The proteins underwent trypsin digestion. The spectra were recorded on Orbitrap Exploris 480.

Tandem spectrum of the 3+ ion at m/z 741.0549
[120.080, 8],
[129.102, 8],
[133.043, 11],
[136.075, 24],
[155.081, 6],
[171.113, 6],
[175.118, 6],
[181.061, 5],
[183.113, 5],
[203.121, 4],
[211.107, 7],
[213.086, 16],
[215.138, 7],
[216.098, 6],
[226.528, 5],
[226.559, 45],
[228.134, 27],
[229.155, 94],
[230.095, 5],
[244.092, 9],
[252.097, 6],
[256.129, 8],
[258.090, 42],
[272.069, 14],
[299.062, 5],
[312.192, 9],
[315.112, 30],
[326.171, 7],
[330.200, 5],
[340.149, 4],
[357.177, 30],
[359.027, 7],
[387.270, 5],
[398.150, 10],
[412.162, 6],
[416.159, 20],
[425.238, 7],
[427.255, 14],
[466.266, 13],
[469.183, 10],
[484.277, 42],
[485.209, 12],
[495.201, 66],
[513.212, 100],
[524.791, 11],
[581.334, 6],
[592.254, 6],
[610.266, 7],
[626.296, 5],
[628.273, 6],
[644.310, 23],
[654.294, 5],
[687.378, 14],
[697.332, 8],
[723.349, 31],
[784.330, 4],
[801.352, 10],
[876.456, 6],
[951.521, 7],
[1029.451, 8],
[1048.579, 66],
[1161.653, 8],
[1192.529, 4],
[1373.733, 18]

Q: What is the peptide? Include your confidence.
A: LNEIYTNPDIPSSFKDVIR - 99%

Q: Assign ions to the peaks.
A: 1048.579 y9; 357.177 b3; 228.134 b2; 136.075 imm. Y; 1373.733 y12; 687.378 y12++; 524.791 y9++; 120.080 imm. F; 1161.653 y10; 951.521 y8; 326.171 int(PDI); 211.107 b2-NH3; 876.456 y15++; 175.118 y1; 581.334 y10++; 387.270 y3; 340.149 b3-NH3

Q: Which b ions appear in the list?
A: b2 and b3.

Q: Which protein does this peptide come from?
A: Peptide ABC transporter substrate-binding protein (CBS1_06675, A0ABX5QSF3), residues 125 to 143.